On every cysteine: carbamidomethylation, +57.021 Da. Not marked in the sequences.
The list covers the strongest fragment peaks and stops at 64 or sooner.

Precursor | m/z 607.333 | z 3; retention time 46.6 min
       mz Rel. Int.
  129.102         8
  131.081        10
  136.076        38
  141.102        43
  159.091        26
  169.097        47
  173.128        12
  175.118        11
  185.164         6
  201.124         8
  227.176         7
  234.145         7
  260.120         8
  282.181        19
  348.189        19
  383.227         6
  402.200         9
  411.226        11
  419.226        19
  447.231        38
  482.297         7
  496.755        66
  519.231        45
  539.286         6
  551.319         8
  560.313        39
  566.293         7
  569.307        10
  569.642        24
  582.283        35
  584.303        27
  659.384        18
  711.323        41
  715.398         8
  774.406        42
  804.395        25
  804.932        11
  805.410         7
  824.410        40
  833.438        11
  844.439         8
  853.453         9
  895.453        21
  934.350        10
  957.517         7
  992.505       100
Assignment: ISSVQSIIPALEYANSK - 99%
Modified residues: none
Theoretical neutral mass: 1818.9727 Da
From protein: Heat shock protein 60 (NEZAVI_LOCUS5599, A0A9P0EHF6)
Protein's organism: Nezara viridula
Order not shown by the fragments: I1-S2, S3-I7, S16-K17
Fragment ions: y1-H2O = 129.102 | immonium Y = 136.076 | internal PA-CO = 141.102 | internal PA = 169.097 | a2 = 173.128 | b2 = 201.124 | internal II = 227.176 | y2 = 234.145 | internal IPA = 282.181 | y3 = 348.189 | y4-NH3 = 402.200 | internal PALE = 411.226 | y4 = 419.226 | y9++ = 496.755 | y5 = 582.283 | b6-H2O = 584.303 | y6 = 711.323 | b7 = 715.398 | y7 = 824.410 | y8 = 895.453 | y9 = 992.505

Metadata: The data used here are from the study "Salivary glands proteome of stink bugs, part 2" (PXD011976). Source organism: Nezara viridula. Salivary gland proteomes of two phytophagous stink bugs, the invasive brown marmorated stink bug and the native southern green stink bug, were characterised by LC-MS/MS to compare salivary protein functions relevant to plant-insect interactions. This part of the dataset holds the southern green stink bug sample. Sample conditions: material: salivary glands; sex and stage: mature female; extract: soluble protein extract, trypsin digest. The peptides result from digestion with trypsin. Instrument for these spectra: Q Exactive Plus.